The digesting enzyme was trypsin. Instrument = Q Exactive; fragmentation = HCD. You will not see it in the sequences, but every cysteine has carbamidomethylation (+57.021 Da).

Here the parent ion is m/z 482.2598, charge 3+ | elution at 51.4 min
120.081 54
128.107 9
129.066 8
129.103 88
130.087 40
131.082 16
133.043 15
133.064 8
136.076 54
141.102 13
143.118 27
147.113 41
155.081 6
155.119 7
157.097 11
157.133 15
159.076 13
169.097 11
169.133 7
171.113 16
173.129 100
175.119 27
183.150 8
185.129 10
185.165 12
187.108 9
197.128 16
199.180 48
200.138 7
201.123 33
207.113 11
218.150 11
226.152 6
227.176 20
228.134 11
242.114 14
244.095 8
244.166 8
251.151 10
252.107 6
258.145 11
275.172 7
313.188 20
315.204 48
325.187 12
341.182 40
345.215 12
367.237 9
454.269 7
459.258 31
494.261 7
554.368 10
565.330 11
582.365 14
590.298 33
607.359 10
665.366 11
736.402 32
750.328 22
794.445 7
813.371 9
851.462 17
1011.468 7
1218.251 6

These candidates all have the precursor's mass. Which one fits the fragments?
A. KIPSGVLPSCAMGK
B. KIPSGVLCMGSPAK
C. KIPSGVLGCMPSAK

It's B: KIPSGVLCMGSPAK.

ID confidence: secure
Matched peaks: 147.11 -> y(1), 218.15 -> y(2), 315.20 -> y(3), 459.26 -> y(5), 590.30 -> y(6), 750.33 -> y(7), 582.37 -> b(6), 129.10 -> y(1)-H2O, 130.09 -> y(1)-NH3, 200.14 -> y(2)-H2O, 201.12 -> y(2)-NH3, 565.33 -> b(6)-NH3, 554.37 -> a(6), 242.11 -> internal PSG, 341.18 -> internal PSGV, 454.27 -> internal PSGVL, 133.04 -> immonium C(cam)